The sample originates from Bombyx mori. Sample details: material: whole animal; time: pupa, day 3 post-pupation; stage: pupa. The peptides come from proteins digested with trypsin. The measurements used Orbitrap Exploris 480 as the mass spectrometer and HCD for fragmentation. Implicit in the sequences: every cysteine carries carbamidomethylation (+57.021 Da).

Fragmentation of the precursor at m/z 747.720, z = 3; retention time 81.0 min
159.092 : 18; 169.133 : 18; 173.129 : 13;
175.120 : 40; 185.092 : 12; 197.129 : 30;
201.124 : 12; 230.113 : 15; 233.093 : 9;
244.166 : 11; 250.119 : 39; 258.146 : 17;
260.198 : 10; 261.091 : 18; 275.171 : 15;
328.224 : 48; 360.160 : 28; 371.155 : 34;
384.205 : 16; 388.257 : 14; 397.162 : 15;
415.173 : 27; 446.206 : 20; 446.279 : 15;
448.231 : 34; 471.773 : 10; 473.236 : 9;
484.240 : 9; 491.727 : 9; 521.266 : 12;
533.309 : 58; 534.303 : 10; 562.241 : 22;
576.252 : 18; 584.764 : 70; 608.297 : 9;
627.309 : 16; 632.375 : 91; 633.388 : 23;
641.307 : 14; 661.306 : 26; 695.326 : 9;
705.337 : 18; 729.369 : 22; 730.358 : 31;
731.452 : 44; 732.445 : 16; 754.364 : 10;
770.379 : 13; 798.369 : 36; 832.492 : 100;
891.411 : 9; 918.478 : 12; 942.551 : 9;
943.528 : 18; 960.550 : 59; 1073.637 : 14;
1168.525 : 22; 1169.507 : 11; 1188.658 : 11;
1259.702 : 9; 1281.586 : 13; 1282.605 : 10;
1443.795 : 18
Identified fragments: {"175.120": "y1", "446.279": "y4", "533.309": "y5", "632.375": "y6", "731.452": "y7", "832.492": "y8", "960.550": "y9", "1073.637": "y10", "1188.658": "y11", "1259.702": "y12", "1443.795": "y14", "415.173": "b3", "562.241": "b4", "661.306": "b5", "798.369": "b6", "491.727": "b8++", "1168.525": "b10", "584.764": "b10++", "641.307": "b11++", "705.337": "b12++", "942.551": "y9-H2O", "943.528": "y9-NH3", "471.773": "y9-H2O++", "261.091": "b2-NH3", "397.162": "b3-H2O", "576.252": "b10-NH3++", "250.119": "a2", "770.379": "a6", "173.129": "internal TV-CO", "185.092": "internal PS", "201.124": "internal TV", "230.113": "internal QT", "371.155": "internal PSAD", "384.205": "internal HFV", "484.240": "internal PSADI", "521.266": "internal HFVH"}
Leading candidate: NYHFVHPSADIQTVVSGTIR (prob. 0.99)
Mods: none
Monoisotopic mass: 2240.1338 Da
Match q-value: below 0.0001
Species: Bombyx mori